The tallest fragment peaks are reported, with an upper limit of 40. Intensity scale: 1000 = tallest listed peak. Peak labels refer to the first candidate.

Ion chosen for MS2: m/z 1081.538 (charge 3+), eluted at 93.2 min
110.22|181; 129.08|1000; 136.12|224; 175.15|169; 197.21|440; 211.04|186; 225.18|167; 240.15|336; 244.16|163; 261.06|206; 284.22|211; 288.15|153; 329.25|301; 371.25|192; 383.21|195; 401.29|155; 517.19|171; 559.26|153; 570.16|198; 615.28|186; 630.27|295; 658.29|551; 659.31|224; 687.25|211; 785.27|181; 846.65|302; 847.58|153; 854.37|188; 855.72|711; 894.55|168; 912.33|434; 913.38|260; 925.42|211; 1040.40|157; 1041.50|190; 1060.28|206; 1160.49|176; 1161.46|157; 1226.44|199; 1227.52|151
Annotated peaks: 129.08: y(1)-H2O+, 855.72: b(15)++, 658.29: b(5)+, 912.33: y(8)+, 846.65: b(15)-H2O++, 630.27: a(5)+, 913.38: y(8)+ M+1, 136.12: immonium Y, 659.31: b(5)+ M+1, 284.22: y(2)+, 925.42: b(8)+, 1226.44: b(11)+, 854.37: b(7)+, 1160.49: y(10)+, 1040.40: b(9)+, 1161.46: y(10)+ M+1, 559.26: b(4)+, 1227.52: b(11)+ M+1
Proposed peptides: {"[+26.0157]-DRFNVPVADADLEKLPYITFPEGSEEHK": "doubtful, 30%"}
Precursor neutral mass: 3241.592 Da

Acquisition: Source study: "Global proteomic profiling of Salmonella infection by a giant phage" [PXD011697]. Taxonomy: Salmonella phage SPN3US. Recorded for this sample: material: cells; medium: M9CA medium with glucose. Protein digestion was performed with trypsin. Instrument for these spectra: Orbitrap Fusion Lumos. Fragment m/z values are accurate only to about 0.5.